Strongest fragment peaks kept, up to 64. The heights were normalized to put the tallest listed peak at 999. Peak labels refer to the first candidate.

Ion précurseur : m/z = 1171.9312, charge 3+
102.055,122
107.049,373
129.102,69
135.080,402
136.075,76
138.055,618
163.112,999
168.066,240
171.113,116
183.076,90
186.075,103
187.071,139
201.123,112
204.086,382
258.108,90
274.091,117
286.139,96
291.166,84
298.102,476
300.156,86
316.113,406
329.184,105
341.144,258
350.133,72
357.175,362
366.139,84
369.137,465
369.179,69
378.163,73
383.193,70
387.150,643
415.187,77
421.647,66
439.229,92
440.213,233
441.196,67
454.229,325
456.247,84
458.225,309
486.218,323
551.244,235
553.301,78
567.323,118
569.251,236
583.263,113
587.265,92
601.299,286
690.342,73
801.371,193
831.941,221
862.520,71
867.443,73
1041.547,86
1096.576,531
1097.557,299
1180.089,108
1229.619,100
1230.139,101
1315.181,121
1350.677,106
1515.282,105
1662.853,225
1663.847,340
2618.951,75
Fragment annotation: y3 291.166, y4 454.229, y5 601.299, y7 801.371, y10 1096.576, y15 1662.853, y15 2+ 831.941, y21 2+ 1180.089, y22 2+ 1229.619, b3 316.113, b4 387.150, b5 486.218, b6 587.265, y1-H2O 129.102, b2-H2O 183.076, b3-H2O 298.102, b4-H2O 369.137, b6-H2O 569.251, a1 102.055, a5 458.225, ADA internal 258.108, DAV internal 286.139, LDA internal 300.156, YDA internal 350.133, ADAV internal 357.175, VYD internal 378.163, PNNL internal 439.229, PNNLK internal 567.323, immonium Y 136.075, y15 13C 1663.847
Assignment: EADAVTLDAGLVYDAYLAPNNLKPVVAEFYGSK - fairly confident, 90%
PTMs: none | Formula: C161H245N37O51 | Monoisotopic mass: 3512.7715 Da | Precursor mass error: +0.1 ppm | Explained intensity: 52% | Backbone bonds with an ion: 12 of 32 | Protein match: Serotransferrin (TF, P02787) | Protein positions: 75-107 | Taxon: Homo sapiens | Precursor neutral mass: 3512.772 Da

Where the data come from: The sample was sourced from Homo sapiens. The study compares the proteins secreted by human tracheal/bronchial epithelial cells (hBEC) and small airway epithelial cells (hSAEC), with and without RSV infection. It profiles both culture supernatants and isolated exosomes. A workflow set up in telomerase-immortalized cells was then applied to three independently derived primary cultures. Fragmentation used: HCD.